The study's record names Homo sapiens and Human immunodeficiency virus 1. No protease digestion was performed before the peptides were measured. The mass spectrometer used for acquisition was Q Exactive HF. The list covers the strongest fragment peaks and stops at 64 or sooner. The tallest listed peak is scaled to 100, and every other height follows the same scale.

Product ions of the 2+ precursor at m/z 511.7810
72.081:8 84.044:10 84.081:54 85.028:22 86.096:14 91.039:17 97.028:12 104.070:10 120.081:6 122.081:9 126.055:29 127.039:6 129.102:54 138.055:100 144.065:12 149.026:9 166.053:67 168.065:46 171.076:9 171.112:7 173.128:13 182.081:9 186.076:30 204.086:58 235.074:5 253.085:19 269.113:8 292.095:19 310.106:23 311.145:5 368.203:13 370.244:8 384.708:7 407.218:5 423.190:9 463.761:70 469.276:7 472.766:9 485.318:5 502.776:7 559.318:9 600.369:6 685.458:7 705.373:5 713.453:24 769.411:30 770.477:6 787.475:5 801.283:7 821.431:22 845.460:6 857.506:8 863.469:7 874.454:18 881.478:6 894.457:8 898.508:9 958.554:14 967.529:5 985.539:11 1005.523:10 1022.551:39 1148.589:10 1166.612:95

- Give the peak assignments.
  y1+ at 166.053; y2+ at 253.085; y3+ at 310.106; y4+ at 423.190; y8+ at 894.457; b5+ at 600.369; b6+ at 713.453; b7+ at 770.477; b8+ at 857.506; y2-H2O+ at 235.074; y3-H2O+ at 292.095; b4-H2O+ at 469.276; a6+ at 685.458; precursor-H2O++ at 502.776; precursor+ at 1022.551; imm. E-H2O at 84.044; imm. K-NH3 at 84.081; imm. L/I at 86.096

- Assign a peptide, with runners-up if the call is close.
  KTKELIGSM(+15.99)
Estimated confidence: 99%
Competing matches: nothing close